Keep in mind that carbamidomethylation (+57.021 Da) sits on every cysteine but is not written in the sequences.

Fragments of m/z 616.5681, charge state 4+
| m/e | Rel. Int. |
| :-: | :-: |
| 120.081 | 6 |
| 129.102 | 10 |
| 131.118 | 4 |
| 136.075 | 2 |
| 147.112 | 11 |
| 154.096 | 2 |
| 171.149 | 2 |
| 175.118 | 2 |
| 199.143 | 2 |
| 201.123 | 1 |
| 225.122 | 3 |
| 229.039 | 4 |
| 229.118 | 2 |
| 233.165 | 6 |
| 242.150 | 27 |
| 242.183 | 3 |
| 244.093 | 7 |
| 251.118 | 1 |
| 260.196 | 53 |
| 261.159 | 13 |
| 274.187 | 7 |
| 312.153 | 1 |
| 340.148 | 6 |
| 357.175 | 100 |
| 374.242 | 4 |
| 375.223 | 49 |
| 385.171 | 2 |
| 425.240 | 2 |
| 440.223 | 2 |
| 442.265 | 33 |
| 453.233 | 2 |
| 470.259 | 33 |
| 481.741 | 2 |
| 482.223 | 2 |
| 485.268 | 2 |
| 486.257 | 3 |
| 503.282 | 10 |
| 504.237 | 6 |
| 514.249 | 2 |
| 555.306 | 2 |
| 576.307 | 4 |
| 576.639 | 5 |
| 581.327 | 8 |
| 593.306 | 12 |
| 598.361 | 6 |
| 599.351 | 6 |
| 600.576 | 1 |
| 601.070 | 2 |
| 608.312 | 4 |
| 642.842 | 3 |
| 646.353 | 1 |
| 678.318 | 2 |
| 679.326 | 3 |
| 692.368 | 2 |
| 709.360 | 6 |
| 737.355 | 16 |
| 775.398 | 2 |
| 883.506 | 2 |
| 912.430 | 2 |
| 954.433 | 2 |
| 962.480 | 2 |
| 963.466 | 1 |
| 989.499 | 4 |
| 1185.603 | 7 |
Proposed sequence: RPEGPAEPM(+15.99)VVVPVDVEKEDVR (0.90)
Calculated monoisotopic mass: 2462.2475 Da; Mass error: -1.7 ppm; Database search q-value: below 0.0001; Organism: Homo sapiens
Labelled peaks: 175.118 -> y1, 274.187 -> y2, 646.353 -> y5, 775.398 -> y6, 989.499 -> y8, 1185.603 -> y10, 593.306 -> y10++, 642.842 -> y11++, 692.368 -> y12++, 576.307 -> y15+++, 440.223 -> b4, 608.312 -> b6, 737.355 -> b7, 251.118 -> y4-NH3++, 482.223 -> b9-H2O++, 709.360 -> a7, 576.639 -> y15+++ isotope

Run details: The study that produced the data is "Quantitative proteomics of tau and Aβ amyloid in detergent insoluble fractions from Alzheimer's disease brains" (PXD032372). Sample source (organism): Homo sapiens. Sample conditions: material: frontal cortex; clinical group: Alzheimer's disease. Protease used: trypsin. Measured on Orbitrap Eclipse (HCD).